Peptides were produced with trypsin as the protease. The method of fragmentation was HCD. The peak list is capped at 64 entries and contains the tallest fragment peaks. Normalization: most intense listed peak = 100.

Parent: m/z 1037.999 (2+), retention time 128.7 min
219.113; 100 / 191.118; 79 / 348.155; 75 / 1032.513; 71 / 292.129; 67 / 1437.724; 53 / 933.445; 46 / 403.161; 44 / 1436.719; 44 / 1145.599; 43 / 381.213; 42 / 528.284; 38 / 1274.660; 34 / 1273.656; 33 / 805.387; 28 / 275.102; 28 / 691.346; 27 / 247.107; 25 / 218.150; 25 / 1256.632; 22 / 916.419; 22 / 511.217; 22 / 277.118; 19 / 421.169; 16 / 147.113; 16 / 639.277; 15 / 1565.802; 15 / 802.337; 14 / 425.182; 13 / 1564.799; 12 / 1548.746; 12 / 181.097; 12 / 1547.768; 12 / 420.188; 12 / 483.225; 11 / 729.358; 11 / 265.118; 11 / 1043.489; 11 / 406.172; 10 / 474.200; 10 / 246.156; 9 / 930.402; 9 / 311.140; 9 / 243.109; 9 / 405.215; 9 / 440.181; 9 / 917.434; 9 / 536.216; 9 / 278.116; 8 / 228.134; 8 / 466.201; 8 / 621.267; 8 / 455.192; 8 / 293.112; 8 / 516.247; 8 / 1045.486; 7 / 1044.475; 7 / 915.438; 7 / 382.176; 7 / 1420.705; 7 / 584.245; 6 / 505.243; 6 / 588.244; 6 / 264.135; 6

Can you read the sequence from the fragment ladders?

The 2+ precursor ion, m/z 1037.999, has neutral mass 2073.983 Da.

y series, C-terminal residue first, counted from water plus a proton (19.018):
y1 147.113: +128.095 = K
y2 218.150: +71.037 = A
y3 381.213: +163.063 = Y
y4 528.284: +147.071 = F
y5 691.346: +163.062 = Y
y6 805.387: +114.041 = N
y7 933.445: +128.058 = Q
y8 1032.513: +99.068 = V
y9 1145.599: +113.086 = L/I
y10 1273.656: +128.057 = Q
y11 1436.719: +163.063 = Y
From the last y ion to the intact peptide (MH+): 638.27 = residues not identified by this step

We read the b series from the N-terminus, starting from a proton (1.007):
b2 219.113: +218.106 = maybe A + F; order not shown
b3 348.155: +129.042 = E
b4 511.217: +163.062 = Y
b5 639.277: +128.060 = Q
b6 802.337: +163.060 = Y
b7 930.402: +128.065 = Q
b8 1043.489: +113.087 = L/I

Sequence with mass gaps: [218.106 Da]EYQYQLVQNYFYAK. L stands for leucine or isoleucine, which have the same mass.

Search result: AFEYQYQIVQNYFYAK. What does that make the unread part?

218.106 Da is AF, whose residues add up to 218.106.
Its calculated mass is 2073.984 Da, and the precursor gives 2073.983.

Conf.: 99%
Fragment annotation: 147.11 y_1; 191.12 a_2; 218.15 y_2; 219.11 b_2; 228.13 internal VQ; 243.11 internal QN; 264.14 internal YQ-CO; 265.12 internal EY-CO; 275.10 internal EY-H2O; 277.12 internal FE; 292.13 internal YQ; 293.11 internal EY; 311.14 internal YF; 348.16 b_3; 381.21 y_3; 382.18 internal FYA; 403.16 internal EYQ-H2O; 405.22 internal YQI; 406.17 internal QNY; 420.19 internal QYQ; 421.17 internal EYQ; 425.18 internal NYF; 440.18 internal FEY; 455.19 internal YQY; 474.20 internal YFY; 483.23 a_4; 505.24 internal VQNY; 511.22 b_4; 528.28 y_4; 588.24 internal NYFY; 621.27 b_5-H2O; 639.28 b_5; 691.35 y_5; 802.34 b_6; 805.39 y_6; 916.42 y_7-NH3; 930.40 b_7; 933.45 y_7; 1032.51 y_8; 1043.49 b_8; 1145.60 y_9; 1256.63 y_10-NH3; 1273.66 y_10; 1274.66 y_10 isotope; 1436.72 y_11; 1437.72 y_11 isotope